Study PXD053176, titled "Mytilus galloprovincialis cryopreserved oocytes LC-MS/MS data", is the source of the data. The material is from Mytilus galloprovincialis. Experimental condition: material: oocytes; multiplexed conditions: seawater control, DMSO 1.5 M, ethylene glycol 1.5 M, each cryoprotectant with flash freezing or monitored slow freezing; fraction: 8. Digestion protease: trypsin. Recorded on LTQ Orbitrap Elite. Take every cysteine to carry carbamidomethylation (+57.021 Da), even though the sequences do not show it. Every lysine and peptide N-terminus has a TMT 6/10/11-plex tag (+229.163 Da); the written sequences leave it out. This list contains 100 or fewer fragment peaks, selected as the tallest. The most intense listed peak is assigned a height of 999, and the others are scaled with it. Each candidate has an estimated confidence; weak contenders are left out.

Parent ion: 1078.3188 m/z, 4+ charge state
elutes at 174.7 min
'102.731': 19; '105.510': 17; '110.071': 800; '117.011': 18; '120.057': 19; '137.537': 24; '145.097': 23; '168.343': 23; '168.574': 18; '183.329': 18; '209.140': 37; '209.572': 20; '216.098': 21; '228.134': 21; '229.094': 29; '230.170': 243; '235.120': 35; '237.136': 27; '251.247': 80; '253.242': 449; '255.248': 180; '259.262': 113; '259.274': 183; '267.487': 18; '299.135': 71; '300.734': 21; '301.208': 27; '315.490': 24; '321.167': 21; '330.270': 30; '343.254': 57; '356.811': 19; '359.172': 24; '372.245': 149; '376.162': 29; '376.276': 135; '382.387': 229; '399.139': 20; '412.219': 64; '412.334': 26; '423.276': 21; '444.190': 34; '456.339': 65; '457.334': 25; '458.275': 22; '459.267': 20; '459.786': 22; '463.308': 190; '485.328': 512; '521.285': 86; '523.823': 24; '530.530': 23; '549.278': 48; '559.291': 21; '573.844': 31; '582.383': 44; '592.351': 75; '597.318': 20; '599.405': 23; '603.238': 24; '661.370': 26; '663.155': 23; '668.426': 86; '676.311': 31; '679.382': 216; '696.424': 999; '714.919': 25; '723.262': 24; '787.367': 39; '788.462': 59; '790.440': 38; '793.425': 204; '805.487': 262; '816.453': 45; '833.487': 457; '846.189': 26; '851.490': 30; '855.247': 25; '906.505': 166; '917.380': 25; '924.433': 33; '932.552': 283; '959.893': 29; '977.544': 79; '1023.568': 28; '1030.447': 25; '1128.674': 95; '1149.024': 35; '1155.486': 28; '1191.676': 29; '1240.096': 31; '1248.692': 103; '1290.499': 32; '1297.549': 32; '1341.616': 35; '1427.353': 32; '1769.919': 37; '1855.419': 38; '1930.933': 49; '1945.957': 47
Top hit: AALPNHVITMLNNFPSNLHPMSQFSAGITALNSESK (90%)
Calculated monoisotopic mass: 4309.2393 Da
Error: +1.6 ppm
Bond coverage: 17 of 35
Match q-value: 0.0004
Protein match: Citrate synthase (MGAL_10B048303, A0A8B6C153)
Residues: 149-184
Taxon: Mytilus galloprovincialis
Order not shown by the fragments: I8-T9, M10-A26, I28-T29
Assigned peaks:
- immonium H, 110.071
- int(HV-CO), 209.140
- int(SQ), 216.098
- int(LN), 228.134
- int(NN), 229.094
- intact tag, 230.170
- int(HP), 235.120
- int(HV), 237.136
- int(PSN), 299.135
- b1, 301.208
- int(MLN), 359.172
- b2, 372.245
- int(NNF), 376.162
- y1, 376.276
- int(PSNL), 412.219
- int(PMSQ), 444.190
- a3, 457.334
- int(ITML), 459.267
- y2, 463.308
- b3, 485.328
- int(PSNLH), 549.278
- b9²⁺, 573.844
- b4, 582.383
- y3, 592.351
- y4-H2O, 661.370
- a5, 668.426
- y4, 679.382
- b5, 696.424
- y5, 793.425
- a6, 805.487
- b6-NH3, 816.453
- b6, 833.487
- y6, 906.505
- b7, 932.552
- y7, 977.544
- b9-H2O, 1128.674
- y9, 1191.676
- y10, 1248.692